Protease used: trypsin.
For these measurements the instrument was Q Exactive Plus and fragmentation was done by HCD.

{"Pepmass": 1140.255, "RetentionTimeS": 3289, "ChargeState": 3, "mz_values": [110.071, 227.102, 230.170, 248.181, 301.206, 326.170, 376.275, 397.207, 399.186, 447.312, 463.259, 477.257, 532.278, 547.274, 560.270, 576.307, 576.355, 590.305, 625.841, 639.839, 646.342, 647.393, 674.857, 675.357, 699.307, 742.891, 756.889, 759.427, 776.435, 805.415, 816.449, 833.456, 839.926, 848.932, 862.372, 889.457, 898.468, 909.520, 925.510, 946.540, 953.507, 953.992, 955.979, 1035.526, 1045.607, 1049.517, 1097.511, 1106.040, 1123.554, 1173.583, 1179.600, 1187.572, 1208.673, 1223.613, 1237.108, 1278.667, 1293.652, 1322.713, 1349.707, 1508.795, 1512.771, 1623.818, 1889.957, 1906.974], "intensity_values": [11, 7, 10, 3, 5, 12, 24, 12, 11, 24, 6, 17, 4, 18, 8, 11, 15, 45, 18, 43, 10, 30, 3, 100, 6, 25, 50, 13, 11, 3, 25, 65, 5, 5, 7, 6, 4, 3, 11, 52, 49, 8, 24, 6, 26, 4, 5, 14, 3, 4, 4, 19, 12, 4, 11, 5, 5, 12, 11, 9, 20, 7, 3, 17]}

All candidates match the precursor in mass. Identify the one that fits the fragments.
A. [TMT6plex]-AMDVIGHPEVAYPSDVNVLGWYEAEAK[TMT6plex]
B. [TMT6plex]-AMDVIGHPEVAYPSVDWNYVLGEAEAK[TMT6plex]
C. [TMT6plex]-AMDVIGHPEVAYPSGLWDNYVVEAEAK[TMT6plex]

The answer is [TMT6plex]-AMDVIGHPEVAYPSVDWNYVLGEAEAK[TMT6plex], option B.

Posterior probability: 0.99
Peak annotations:
  110.071 imm H
  227.102 int(PE)
  230.170 tag ion
  301.206 b1
  326.170 int(PEV)
  376.275 y1
  397.207 int(PEVA)
  399.186 int(PSVD)
  447.312 y2
  477.257 b7^2+
  547.274 b3
  560.270 int(PEVAY)
  576.355 y3
  590.305 b9^2+
  639.839 b10^2+
  646.342 b4
  647.393 y4
  675.357 b11^2+
  699.307 int(PSVDWN)
  756.889 b12^2+
  759.427 b5
  776.435 y5
  805.415 b13^2+
  816.449 b6
  833.456 y6
  839.926 b14-H2O^2+
  848.932 b14^2+
  889.457 b15-H2O^2+
  898.468 b15^2+
  925.510 a7
  946.540 y7
  953.507 b7
  953.992 y15^2+
  955.979 b16^2+
  1035.526 y16^2+
  1045.607 y8
  1106.040 b18^2+
  1179.600 b9
  1187.572 b19^2+
  1208.673 y9
  1237.108 b20^2+
  1278.667 b10
  1293.652 b21^2+
  1322.713 y10
  1349.707 b11
  1508.795 y11
  1512.771 b12
  1623.818 y12
  1889.957 y15-NH3
  1906.974 y15